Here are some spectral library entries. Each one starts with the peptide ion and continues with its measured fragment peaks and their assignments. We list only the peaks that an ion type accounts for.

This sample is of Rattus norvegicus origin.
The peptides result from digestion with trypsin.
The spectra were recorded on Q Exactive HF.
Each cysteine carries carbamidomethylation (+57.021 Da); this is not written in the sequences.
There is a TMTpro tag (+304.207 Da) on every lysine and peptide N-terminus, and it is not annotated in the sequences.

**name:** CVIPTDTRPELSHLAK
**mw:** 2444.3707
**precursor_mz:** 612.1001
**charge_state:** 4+
110.071/100 immonium H
305.215/12 intact tag
451.320/42 y1
465.245/29 b1
522.357/66 y2
536.318/9 a2
564.313/42 b2
635.442/27 y3
649.403/3 a3
677.399/26 b3
772.500/5 y4
990.522/21 b6
1198.716/4 y8
1247.674/5 b8
1455.861/24 y10
1473.770/12 b10
1558.857/5 a11
1570.888/3 y11
1586.855/16 b11
1645.890/29 a12
1655.876/37 b12-H2O
1671.934/4 y12
1673.885/90 b12
1768.989/66 y13
1782.950/18 a13
1792.941/3 b13-H2O
1810.943/24 b13
1882.074/7 y14
2445.384/52 precursor
$$$$
ID confidence: 99%

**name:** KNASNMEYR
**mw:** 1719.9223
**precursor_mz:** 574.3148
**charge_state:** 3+
112.087/4 immonium R-NH3
136.076/11 immonium Y
158.092/7 y1-NH3
175.119/23 y1
305.214/6 intact tag
321.156/8 y2-NH3
338.182/51 y2
598.266/4 y4
695.281/4 y5-NH3
712.307/4 y5
737.516/3 b1
799.340/9 y6
851.558/4 b2
870.377/9 y7
894.601/3 a3
922.597/5 b3
967.392/5 y8-NH3
984.420/20 y8
1009.627/5 b4
1095.676/3 a5
1123.671/27 b5
1226.713/5 a6
1254.712/13 b6
1355.758/6 a7
1383.753/26 b7
1720.928/100 precursor
$$$$
ID confidence: 99%

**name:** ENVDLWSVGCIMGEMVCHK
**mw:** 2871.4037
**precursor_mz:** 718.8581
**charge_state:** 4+
110.071/5 immonium H
159.092/66 immonium W
218.059/10 internal GC
305.214/6 intact tag
318.112/5 internal MGE
331.143/6 internal GCI
434.257/6 b1
451.320/39 y1
588.379/23 y2
619.374/4 a3
647.368/15 b3
748.410/39 y3
762.395/100 b4
847.479/22 y4
875.479/77 b5
978.518/18 y5
1061.559/12 b6
1130.581/18 b7-H2O
1148.592/6 b7
1164.582/36 y7
1295.624/43 y8
1408.708/17 y9
1568.738/12 y10
1625.759/48 y11
1724.825/11 y12
1811.859/16 y13
$$$$
ID confidence: 99%

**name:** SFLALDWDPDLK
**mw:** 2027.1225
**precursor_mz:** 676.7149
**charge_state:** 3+
120.081/2 immonium F
157.134/3 internal LA-CO
159.092/42 immonium W
185.092/11 internal DP-CO
185.128/3 internal LA
201.123/2 internal LD-CO
213.087/25 internal DP
229.118/4 internal LD
274.119/8 internal DW-CO
300.155/3 internal ALD
302.114/10 internal DW
305.214/6 intact tag
326.171/4 internal PDL
328.114/6 internal DPD
392.246/11 b1
417.141/5 internal DWD
451.320/51 y1
511.320/4 a2
521.304/3 b2-H2O
530.225/2 internal LDWD
539.315/29 b2
564.404/45 y2
624.404/8 a3
652.399/56 b3
661.421/3 y3-H2O
679.431/38 y3
695.441/5 a4
723.436/83 b4
758.473/5 y4-H2O
776.484/100 y4
808.525/3 a5
836.520/19 b5
873.500/1 y5-H2O
891.510/11 y5
951.547/64 b6
1077.591/1 y6
1109.631/2 a7
1137.627/3 b7
1192.617/1 y7
1234.643/2 b8-H2O
1252.654/16 b8
$$$$
ID confidence: 99%

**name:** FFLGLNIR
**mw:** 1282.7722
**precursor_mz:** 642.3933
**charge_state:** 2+
120.081/3 immonium F
158.092/3 y1-NH3
175.119/18 y1
271.177/4 y2-NH3
285.156/3 internal GLN
288.203/3 y2
305.214/3 intact tag
385.218/5 y3-NH3
402.246/2 y3
424.288/4 a1
452.283/9 b1
572.351/5 y5
599.351/11 b2
685.435/5 y6
712.435/8 b3
769.457/23 b4
832.504/12 y7
854.545/3 a5
882.541/9 b5
968.592/2 a6
996.583/12 b6
1283.779/100 precursor
$$$$
ID confidence: 99%

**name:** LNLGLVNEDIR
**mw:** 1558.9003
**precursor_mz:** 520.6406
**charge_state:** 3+
143.118/5 internal LG-CO
158.092/3 y1-NH3
171.113/2 internal LG
175.119/17 y1
214.119/3 internal VN
244.093/4 internal NE
271.176/4 y2-NH3
288.203/66 y2
305.214/9 intact tag
359.120/5 internal NED
386.203/2 y3-NH3
390.304/5 a1
403.230/6 y3
418.298/22 b1
458.188/2 internal VNED
504.347/5 a2
514.262/2 y4-H2O
532.273/8 y4
532.341/88 b2
617.431/6 a3
628.304/1 y5-H2O
629.289/10 y5-NH3
645.425/17 b3
646.315/58 y5
674.452/2 a4
685.420/6 b4-NH3
702.447/100 b4
728.357/4 y6-NH3
745.384/49 y6
787.536/10 a5
798.504/3 b5-NH3
815.531/27 b5
858.468/14 y7
898.463/2 y8-NH3
915.489/21 y8
$$$$
ID confidence: 99%